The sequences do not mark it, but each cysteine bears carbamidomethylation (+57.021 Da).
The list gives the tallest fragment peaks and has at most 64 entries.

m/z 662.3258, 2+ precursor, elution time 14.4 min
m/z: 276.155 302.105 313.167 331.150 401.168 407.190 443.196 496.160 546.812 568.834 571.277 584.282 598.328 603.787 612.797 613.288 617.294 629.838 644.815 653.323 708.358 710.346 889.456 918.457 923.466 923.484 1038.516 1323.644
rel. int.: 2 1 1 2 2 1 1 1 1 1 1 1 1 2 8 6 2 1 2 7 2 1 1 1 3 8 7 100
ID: VGEDSKSTLMEK - 0.99
Elemental formula: C54H94N14O22S
Calculated mass: 1322.6388 Da
Error: -1.3 ppm
Explained intensity: 84%
Protein: Beta-barrel assembly machine (BAM) protein BamE (bamE, A0A0H3C826)
Protein positions: 42-53
Observed mass: 1322.637 Da
Order taken from the database: S5-K6, S7-L9, E11-K12
Identified fragments: [(1323.644, "precursor"), (612.797, "y11 2+"), (923.484, "y8"), (653.323, "precursor-H2O 2+"), (1038.516, "y9"), (708.358, "y6"), (401.168, "b4"), (603.787, "y11-H2O 2+"), (276.155, "y2"), (407.190, "y3"), (584.282, "y10 2+")]

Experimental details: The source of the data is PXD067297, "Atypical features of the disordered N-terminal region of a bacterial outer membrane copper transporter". This sample is of Caulobacter vibrioides NA1000 origin. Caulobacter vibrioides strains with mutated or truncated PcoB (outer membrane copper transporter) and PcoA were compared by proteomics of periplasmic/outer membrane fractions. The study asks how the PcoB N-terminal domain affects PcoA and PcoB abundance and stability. Sample details: strain: NA1000; medium: PYE. The protein sample was treated with trypsin for digestion. The experiment used timsTOF Pro as its mass spectrometer.